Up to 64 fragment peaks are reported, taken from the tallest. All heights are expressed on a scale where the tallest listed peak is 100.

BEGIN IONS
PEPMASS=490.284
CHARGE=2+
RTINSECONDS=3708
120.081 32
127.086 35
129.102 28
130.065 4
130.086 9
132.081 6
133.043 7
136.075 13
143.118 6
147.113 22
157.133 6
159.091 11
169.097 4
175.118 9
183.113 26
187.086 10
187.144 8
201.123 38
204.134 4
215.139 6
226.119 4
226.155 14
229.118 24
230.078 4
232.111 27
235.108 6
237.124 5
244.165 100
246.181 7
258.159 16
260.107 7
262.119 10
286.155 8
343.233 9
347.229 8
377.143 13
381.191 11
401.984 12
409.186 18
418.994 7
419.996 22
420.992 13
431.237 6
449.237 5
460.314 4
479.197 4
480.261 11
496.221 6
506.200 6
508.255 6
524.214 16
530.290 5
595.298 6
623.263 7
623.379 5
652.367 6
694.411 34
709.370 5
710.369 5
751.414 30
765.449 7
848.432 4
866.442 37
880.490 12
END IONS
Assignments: 129.102 (y1-H2O+), 130.086 (y1-NH3+), 136.075 (immonium Y), 147.113 (y1+), 159.091 (immonium W), 246.181 (y2+), 258.159 (a2+), 286.155 (b2+), 347.229 (y3+), 460.314 (y4+), 623.379 (y5+), 694.411 (y6+), 880.490 (y7+)
Peptide call: VWAYLTVK
How sure: high, 99%
Molecular formula: C49H74N10O11; Calculated mass: 978.5539 Da; Matched intensity: 21%; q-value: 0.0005; Precursor neutral mass: 978.553 Da; Residues the ladder does not order: none

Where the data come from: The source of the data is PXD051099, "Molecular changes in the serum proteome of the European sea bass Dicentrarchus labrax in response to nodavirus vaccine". Biological source: Dicentrarchus labrax. Conditions of this sample: material: blood serum. Cleaved with trypsin. Data acquired on Orbitrap Exploris 480.